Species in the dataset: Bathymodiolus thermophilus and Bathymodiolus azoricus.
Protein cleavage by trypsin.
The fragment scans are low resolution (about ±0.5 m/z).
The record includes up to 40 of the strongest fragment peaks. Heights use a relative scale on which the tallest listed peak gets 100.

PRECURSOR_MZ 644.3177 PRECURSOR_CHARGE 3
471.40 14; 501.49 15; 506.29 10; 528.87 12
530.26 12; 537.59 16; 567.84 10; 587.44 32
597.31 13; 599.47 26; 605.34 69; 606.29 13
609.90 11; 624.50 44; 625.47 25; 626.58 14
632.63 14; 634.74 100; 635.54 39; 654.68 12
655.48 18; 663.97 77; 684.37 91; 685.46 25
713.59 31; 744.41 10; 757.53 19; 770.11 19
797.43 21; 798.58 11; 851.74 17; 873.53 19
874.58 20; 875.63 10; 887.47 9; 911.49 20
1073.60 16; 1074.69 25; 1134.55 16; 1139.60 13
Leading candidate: GTAYLVEQSANISSDFTK
How sure: confident
Alternative assignments: nothing close
Theoretical neutral mass: 1929.9320 Da | Error: -0.4 ppm | Intensity explained: 55% | Bonds covered: 9 of 17 | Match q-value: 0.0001
Peak labels:
684.37 y6
663.97 y12++
605.34 b6
624.50 b12++
587.44 b6-H2O
713.59 y13++
599.47 y11++
685.46 y6 isotope
797.43 y7
911.49 y8
770.11 y14++
851.74 y15++
1134.55 b11
597.31 y5
606.29 b6 isotope
798.58 y7 isotope
506.29 b5
567.84 b11++